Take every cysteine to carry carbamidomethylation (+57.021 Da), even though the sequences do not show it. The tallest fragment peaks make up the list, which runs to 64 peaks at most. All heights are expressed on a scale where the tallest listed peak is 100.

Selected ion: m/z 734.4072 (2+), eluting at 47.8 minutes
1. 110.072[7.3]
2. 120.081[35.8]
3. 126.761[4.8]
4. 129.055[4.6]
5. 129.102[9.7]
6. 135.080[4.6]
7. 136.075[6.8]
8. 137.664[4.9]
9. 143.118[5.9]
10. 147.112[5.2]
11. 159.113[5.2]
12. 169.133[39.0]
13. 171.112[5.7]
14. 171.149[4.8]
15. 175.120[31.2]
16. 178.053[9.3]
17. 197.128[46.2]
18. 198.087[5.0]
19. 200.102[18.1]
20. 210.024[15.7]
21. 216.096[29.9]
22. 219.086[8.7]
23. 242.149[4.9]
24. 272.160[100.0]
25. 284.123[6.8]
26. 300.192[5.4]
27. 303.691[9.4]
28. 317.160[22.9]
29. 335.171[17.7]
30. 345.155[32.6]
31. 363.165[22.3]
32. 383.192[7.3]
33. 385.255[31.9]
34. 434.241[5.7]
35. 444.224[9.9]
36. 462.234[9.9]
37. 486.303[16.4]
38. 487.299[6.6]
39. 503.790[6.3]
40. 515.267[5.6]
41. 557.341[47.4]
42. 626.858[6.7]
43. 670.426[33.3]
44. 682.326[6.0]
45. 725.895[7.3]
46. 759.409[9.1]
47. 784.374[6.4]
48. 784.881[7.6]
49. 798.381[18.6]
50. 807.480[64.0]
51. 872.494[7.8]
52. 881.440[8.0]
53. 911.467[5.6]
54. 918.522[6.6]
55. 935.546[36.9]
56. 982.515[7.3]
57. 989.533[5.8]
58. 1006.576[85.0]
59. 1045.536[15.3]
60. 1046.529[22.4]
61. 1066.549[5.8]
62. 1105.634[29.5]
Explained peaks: 175.120 is y1 +R | 385.255 is y3 +PL | 486.303 is y4 +T | 557.341 is y5 +A | 670.426 is y6 +I | 807.480 is y7 +H | 935.546 is y8 +Q | 1006.576 is y9 +A | 503.790 is y9^2+ | 1105.634 is y10 +V | 626.858 is y11^2+ +F | 216.096 is b3 +GGT | 363.165 is b4 +F | 462.234 is b5 +V | 798.381 is b8 +AQH | 911.467 is b9 +I | 982.515 is b10 +A | 918.522 is y8-NH3 | 198.087 is b3-H2O | 345.155 is b4-H2O | 444.224 is b5-H2O | 515.267 is b6-H2O | 1066.549 is b11-NH3 | 335.171 is a4 | 434.241 is a5 | 725.895 is p-NH3^2+ | 143.118 is internal VA-CO | 171.112 is internal VA | 200.102 is internal AQ | 110.072 is immonium H | 120.081 is immonium F
Plausible peptides:
#1 GGTFVAQHIATPLR	99%
Mods: none | Calculated monoisotopic mass: 1466.7994 Da | Mass error: +0.3 ppm | Share of listed intensity explained: 61% | Bond coverage: 10 of 13 | From protein: Bifunctional aldehyde dehydrogenase/enoyl-CoA hydratase (RAM_07940, A0A9R0U6Z7) | Taxon: Amycolatopsis mediterranei | Neutral mass: 1466.800 Da | Residues the ladder does not order: G1-T3, P12-L13

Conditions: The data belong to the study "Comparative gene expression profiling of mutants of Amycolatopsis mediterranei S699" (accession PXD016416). Taxon: Amycolatopsis mediterranei S699. The sample: material: cells. Protein digestion was performed with trypsin. Mass spectrometer: Q Exactive.